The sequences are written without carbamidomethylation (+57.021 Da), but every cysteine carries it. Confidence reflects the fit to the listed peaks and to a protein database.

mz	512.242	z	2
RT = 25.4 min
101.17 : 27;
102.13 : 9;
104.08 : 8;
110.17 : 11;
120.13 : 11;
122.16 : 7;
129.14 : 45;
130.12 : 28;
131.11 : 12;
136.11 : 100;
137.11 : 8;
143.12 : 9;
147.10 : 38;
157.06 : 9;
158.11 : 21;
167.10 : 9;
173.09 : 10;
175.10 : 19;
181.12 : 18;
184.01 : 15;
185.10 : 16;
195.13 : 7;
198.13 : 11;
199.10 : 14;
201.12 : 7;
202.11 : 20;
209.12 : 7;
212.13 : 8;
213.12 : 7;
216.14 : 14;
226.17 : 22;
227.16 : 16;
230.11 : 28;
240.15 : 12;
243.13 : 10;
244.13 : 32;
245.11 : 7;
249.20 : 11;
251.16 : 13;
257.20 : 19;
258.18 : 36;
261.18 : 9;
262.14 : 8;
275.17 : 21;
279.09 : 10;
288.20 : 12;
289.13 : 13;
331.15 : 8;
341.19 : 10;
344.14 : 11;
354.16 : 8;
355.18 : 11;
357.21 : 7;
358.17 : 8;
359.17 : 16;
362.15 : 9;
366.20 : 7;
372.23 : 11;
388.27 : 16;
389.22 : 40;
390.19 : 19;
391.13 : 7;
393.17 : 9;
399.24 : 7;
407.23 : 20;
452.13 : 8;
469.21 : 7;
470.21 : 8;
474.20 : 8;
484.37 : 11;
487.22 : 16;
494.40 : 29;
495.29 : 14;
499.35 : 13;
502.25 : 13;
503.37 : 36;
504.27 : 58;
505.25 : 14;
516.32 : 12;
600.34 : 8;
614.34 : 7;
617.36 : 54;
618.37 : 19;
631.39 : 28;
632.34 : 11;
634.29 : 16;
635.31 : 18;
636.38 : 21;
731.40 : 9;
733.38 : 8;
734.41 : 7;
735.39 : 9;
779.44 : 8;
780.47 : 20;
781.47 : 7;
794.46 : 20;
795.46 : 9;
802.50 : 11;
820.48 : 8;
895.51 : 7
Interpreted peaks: 147.10 [y1 +K]; 275.17 [y2 +Q]; 389.22 [y3 +N]; 504.27 [y4 +D]; 617.36 [y5 +L]; 780.47 [y6 +Y]; 895.51 [y7 +D]; 244.13 [b2 +QD]; 407.23 [b3 +Y]; 635.31 [b5 +LD]; 129.14 [y1-H2O]; 257.20 [y2-H2O]; 258.18 [y2-NH3]; 372.23 [y3-NH3]; 487.22 [y4-NH3]; 600.34 [y5-NH3]; 226.17 [b2-H2O]; 502.25 [b4-H2O]; 101.17 [a1]; 216.14 [a2]; 503.37 [parent-H2O(2+)]; 136.11 [Y immonium]; 505.25 [y4+i]; 618.37 [y5+i]; 781.47 [y6+i]
Putative peptide: QDYLDNQK, probability 99%
Modifications: none; Matched intensity: 44%; Bond coverage: 7 of 7; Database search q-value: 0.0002; Protein: Succinate dehydrogenase subunit (Tb08.26E13.310, Q57X18); Species: Trypanosoma brucei; Precursor neutral mass: 1022.469 Da; Residues whose order the peaks leave open: none

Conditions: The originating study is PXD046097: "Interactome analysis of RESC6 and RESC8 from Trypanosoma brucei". The sample was prepared from Trypanosoma brucei. Conditions of this sample: strain: procyclic form 29-13; material: mitochondrial extract; extract: streptavidin pulldown of biotinylated proteins; genotype: RESC6-TurboID, RESC14 RNAi. The peptides result from digestion with trypsin. Spectra were acquired by HCD fragmentation; the instrument was Orbitrap Fusion Lumos. Fragment masses are of low resolution, good to about 0.5 m/z.